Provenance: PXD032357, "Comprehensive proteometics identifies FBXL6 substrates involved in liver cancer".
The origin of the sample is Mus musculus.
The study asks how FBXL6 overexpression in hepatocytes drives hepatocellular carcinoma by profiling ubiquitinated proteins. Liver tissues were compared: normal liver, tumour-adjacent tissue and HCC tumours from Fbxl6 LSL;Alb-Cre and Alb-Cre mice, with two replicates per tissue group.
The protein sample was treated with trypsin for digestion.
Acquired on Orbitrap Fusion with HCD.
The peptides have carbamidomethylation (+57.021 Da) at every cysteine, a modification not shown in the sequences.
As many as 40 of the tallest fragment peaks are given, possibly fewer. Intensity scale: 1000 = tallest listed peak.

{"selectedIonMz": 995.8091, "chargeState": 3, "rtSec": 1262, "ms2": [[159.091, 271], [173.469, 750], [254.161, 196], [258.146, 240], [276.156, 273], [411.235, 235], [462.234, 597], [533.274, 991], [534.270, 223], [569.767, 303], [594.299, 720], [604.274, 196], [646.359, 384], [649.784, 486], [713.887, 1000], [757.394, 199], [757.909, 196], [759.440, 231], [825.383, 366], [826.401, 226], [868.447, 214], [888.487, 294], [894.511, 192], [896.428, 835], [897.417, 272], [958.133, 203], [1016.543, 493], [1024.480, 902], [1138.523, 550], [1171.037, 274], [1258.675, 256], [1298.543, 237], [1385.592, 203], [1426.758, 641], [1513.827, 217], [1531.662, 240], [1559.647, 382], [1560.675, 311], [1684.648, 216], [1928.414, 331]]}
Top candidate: RPPQDGSSAQNCSSSPAK[GG]QELIAWEK - 99%
Calculated monoisotopic mass: 2984.4046 Da
Bond coverage: 18 of 25
Source protein: Sodium- and chloride-dependent betaine transporter (Slc6a12, P31651)
Organism: Mus musculus
Marked peaks:
| m/z | ion |
|---|---|
| 713.887 | y11^2 |
| 533.274 | y4 |
| 1024.480 | b10 |
| 896.428 | b9 |
| 594.299 | b5 |
| 1426.758 | y11 |
| 462.234 | y3 |
| 1138.523 | b11 |
| 1016.543 | y8 |
| 649.784 | b12^2 |
| 646.359 | y5 |
| 1559.647 | b15 |
| 825.383 | b8 |
| 569.767 | b11^2 |
| 888.487 | y7 |
| 276.156 | y2 |
| 159.091 | imm. W |
| 1258.675 | y9 |
| 258.146 | y2-H2O |
| 1531.662 | a15 |
| 1298.543 | b12 |
| 411.235 | int. PAK[GG] |
| 759.440 | y6 |
| 1513.827 | y12 |
| 1385.592 | b13 |
| 757.394 | y12^2 |
| 254.161 | b2 |